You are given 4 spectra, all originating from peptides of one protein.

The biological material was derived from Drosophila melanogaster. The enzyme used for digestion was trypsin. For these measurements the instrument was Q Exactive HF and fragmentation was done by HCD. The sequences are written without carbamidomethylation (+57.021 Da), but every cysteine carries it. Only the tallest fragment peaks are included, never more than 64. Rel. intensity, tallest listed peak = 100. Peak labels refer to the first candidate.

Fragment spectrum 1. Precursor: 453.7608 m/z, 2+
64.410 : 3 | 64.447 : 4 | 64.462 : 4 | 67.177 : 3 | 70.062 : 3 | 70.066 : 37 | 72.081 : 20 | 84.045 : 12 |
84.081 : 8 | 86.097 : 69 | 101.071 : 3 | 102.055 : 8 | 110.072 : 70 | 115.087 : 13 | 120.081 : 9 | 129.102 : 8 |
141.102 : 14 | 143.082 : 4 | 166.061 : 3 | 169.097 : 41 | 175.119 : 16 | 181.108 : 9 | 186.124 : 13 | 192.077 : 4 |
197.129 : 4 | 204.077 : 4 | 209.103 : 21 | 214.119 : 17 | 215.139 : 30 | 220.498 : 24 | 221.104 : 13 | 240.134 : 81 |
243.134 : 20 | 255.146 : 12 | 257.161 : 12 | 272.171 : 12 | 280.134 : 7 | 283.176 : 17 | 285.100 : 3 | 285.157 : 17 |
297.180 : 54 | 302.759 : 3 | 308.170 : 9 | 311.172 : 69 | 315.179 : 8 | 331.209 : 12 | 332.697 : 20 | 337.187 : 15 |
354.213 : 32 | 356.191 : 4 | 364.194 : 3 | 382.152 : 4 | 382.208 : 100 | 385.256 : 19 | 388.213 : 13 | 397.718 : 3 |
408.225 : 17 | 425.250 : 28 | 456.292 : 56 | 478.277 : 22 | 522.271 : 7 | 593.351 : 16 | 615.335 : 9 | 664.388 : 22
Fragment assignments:
70.066	imm. P
84.045	imm. E-H2O
86.097	imm. L/I
102.055	imm. E
110.072	imm. H
175.119	y1
215.139	a2
243.134	b2
255.146	y2-NH3
272.171	y2
297.180	y5^2
332.697	y6^2
385.256	y3
388.213	y7-H2O^2
456.292	y4
522.271	b5
593.351	y5
664.388	y6
Proposed peptide: LEAHALPR, probability 0.99

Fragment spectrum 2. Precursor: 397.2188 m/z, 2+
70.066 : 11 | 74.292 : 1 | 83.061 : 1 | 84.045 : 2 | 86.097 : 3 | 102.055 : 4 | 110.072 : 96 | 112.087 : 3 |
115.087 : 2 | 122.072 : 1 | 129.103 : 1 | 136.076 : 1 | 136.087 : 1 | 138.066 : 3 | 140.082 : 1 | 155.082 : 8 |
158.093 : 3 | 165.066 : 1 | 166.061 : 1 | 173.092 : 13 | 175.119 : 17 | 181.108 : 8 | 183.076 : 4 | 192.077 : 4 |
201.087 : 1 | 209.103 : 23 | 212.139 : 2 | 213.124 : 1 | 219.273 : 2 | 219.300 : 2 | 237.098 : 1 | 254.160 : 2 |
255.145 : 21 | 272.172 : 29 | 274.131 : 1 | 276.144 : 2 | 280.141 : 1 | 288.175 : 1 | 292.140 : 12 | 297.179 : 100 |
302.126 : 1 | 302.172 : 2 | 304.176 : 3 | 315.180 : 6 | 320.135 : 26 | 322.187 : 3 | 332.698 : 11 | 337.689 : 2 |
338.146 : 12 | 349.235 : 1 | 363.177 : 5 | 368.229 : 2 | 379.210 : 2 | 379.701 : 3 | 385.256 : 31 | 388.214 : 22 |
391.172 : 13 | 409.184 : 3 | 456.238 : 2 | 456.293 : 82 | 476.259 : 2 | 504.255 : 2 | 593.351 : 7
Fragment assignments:
70.066	imm. P
84.045	imm. E-H2O
86.097	imm. L/I
102.055	a1
110.072	imm. H
112.087	imm. R-NH3
158.093	y1-NH3
173.092	a2
175.119	y1
181.108	internal AH-CO
183.076	b2-H2O
201.087	b2
209.103	internal AH
254.160	y2-H2O
255.145	y2-NH3
272.172	y2
280.141	internal AHA
297.179	y5^2
320.135	b3-H2O
322.187	internal HAL
332.698	y6^2
338.146	b3
368.229	y3-NH3
385.256	y3
388.214	precursor-H2O^2
391.172	b4-H2O
409.184	b4
456.293	y4
504.255	b5-H2O
593.351	y5
Proposed peptide: EAHALPR, probability 0.99

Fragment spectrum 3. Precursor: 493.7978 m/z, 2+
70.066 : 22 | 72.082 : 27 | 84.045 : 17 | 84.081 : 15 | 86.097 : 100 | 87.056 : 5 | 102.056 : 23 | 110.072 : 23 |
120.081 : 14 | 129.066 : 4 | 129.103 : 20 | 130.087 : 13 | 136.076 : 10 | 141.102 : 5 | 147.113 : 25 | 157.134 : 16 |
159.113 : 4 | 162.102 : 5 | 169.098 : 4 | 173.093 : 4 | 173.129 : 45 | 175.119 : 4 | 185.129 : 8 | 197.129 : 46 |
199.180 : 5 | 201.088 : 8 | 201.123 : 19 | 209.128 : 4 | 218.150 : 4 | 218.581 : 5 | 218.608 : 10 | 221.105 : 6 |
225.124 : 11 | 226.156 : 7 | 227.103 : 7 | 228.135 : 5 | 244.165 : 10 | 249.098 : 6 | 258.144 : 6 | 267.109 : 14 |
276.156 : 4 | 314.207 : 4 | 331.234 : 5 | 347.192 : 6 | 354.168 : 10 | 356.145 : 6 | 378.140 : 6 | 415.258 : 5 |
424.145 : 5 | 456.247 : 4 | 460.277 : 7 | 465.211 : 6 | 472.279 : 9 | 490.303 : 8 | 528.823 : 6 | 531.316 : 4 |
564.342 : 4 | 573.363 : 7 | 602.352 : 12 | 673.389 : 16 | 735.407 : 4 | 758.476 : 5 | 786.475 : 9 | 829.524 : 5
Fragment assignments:
84.045	imm. E-H2O
84.081	imm. K-NH3
86.097	imm. L/I
102.056	imm. E
129.103	y1-H2O
130.087	y1-NH3
147.113	y1
173.129	a2
201.123	b2
218.150	y2
314.207	b3
331.234	y3
460.277	y4
531.316	y5
602.352	y6
673.389	y7
786.475	y8
Proposed peptide: SLLAAAELAK, probability 0.99

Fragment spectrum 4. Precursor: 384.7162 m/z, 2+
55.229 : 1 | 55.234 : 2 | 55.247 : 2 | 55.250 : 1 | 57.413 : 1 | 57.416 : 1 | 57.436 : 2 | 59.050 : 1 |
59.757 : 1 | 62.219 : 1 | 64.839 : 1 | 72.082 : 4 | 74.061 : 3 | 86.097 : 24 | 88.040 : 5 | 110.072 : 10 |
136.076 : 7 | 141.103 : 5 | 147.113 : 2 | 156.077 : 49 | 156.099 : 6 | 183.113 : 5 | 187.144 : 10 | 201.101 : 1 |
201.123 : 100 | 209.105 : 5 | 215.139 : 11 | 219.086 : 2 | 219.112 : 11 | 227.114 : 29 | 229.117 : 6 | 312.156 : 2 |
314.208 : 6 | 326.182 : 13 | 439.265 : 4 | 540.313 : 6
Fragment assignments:
72.082	imm. V
74.061	imm. T
86.097	imm. L/I
88.040	a1
110.072	imm. H
156.077	y1
187.144	internal IT-CO
201.123	a2
209.105	y2-H2O
215.139	internal IT
227.114	y2
229.117	b2
312.156	b3-H2O
314.208	internal TLV
326.182	y3
439.265	y4
540.313	y5
Proposed peptide: DITLVAH, probability 0.99

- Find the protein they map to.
  Pyruvate dehydrogenase E1 component subunit beta, mitochondrial (Pdhb, Q7K5K3).

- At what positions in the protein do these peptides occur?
  DITLVAH (232-238), SLLAAAELAK (245-254), LEAHALPR (334-341), EAHALPR (335-341).

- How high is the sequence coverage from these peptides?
  That is 25 of 365 residues, so 7%.